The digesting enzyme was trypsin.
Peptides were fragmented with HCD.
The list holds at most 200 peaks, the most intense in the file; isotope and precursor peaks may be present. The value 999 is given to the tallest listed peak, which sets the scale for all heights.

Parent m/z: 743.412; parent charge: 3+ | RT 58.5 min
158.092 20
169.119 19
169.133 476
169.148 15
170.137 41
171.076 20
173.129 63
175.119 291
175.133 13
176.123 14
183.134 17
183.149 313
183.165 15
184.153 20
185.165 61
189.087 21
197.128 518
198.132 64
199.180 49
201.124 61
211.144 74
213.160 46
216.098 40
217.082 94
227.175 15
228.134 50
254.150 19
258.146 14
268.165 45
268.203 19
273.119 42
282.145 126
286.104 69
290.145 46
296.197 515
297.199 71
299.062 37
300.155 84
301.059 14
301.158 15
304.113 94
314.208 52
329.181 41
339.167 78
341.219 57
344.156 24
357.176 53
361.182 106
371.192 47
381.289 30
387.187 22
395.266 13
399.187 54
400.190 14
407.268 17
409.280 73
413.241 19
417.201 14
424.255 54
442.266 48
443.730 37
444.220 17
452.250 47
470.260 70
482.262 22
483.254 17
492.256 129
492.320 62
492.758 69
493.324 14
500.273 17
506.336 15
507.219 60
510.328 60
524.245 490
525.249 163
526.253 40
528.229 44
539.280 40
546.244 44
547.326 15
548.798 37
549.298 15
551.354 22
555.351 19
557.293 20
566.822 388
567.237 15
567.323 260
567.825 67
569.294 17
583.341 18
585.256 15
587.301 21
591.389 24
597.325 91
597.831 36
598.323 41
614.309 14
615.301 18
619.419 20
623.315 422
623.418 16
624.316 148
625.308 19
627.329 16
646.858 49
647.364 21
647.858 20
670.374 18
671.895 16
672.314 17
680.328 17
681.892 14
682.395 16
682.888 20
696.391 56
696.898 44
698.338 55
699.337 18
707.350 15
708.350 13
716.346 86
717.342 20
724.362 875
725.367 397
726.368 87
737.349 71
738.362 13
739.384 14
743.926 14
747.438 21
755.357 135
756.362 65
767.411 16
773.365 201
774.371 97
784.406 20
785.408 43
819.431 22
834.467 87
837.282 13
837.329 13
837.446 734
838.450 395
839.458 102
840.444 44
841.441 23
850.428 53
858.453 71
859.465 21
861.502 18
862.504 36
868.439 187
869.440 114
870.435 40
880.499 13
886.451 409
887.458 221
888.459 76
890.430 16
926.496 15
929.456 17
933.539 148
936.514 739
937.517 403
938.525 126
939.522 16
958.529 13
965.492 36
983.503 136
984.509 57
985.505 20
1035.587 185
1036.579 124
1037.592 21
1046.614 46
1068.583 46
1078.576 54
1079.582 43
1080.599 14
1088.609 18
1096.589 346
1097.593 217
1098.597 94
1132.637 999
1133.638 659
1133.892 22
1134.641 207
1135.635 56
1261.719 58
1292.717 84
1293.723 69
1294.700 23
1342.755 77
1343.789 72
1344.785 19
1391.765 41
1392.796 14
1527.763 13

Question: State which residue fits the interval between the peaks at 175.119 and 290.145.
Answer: A residue mass of 115.027, that of aspartate (D), matches the observed gap of 115.026.

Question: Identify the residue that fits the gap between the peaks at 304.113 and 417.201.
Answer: The gap amounts to 113.088; the matching residue is leucine or isoleucine (L/I) at residue mass 113.084.

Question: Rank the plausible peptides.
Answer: {"TDSIEK(ac)GLPIPVVITVYADR": 0.85, "something else": 0.15}

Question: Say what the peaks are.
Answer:
158.092,y1-NH3
169.133,int(PV-CO)
170.137,int(PV-CO) iso1
173.129,int(SI-CO)
175.119,y1
176.123,y1 iso1
183.149,int(LP-CO)
184.153,int(LP-CO) iso1
185.165,int(VI-CO)
189.087,a2
197.128,int(PV)
198.132,int(PV) iso1
201.124,int(SI)
211.144,int(LP)
213.160,int(VI)
217.082,b2
228.134,int(K(ac)G)
268.165,int(GLP)
273.119,y2-NH3
282.145,int(EK(ac)-H2O)
286.104,b3-H2O
290.145,y2
296.197,int(PVV)
297.199,int(PVV) iso1
300.155,int(EK(ac))
301.158,int(EK(ac)) iso1
304.113,b3
314.208,int(VIT)
339.167,int(EK(ac)G-H2O)
341.219,int(K(ac)GL)
344.156,y3-NH3
357.176,int(EK(ac)G)
361.182,y3
387.187,b7 2+
399.187,b4-H2O
400.190,b4-H2O iso1
407.268,int(PIPV)
409.280,int(IPVV)
413.241,int(IEK(ac))
417.201,b4
443.730,b8 2+
470.260,int(IEK(ac)G)
483.254,b9-H2O 2+
492.256,b9 2+
492.758,b9 2+ iso1
500.273,int(SIEK(ac))
506.336,int(PIPVV)
507.219,y4-NH3
510.328,int(PVVIT)
524.245,y4
525.249,y4 iso1
526.253,y4 iso2
528.229,b5-H2O
546.244,b5
548.798,b10 2+
549.298,b10 2+ iso1
566.822,y10 2+
567.323,y10 2+ iso1
567.825,y10 2+ iso2
597.325,b11 2+
597.831,b11 2+ iso1
619.419,int(PIPVVI)
623.315,y5
624.316,y5 iso1
646.858,b12 2+
647.364,b12 2+ iso1
671.895,y12 2+
696.391,b13 2+
696.898,b13 2+ iso1
698.338,b6-H2O
699.337,b6-H2O iso1
716.346,b6
724.362,y6
725.367,y6 iso1
726.368,y6 iso2
755.357,b7-H2O
756.362,b7-H2O iso1
773.365,b7
774.371,b7 iso1
819.431,y7-H2O
837.446,y7
838.450,y7 iso1
839.458,y7 iso2
858.453,a8
868.439,b8-H2O
869.440,b8-H2O iso1
886.451,b8
887.458,b8 iso1
888.459,b8 iso2
936.514,y8
937.517,y8 iso1
938.525,y8 iso2
939.522,y8 iso3
965.492,b9-H2O
983.503,b9
984.509,b9 iso1
985.505,b9 iso2
1035.587,y9
1078.576,b10-H2O
1079.582,b10-H2O iso1
1096.589,b10
1097.593,b10 iso1
1098.597,b10 iso2
1132.637,y10
1133.638,y10 iso1
1134.641,y10 iso2
1135.635,y10 iso3
1292.717,b12
1293.723,b12 iso1

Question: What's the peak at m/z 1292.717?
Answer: The identity of the m/z 1292.717 peak is b12: the first 12 residues (TDSIEKGLPIPV), charge 1+.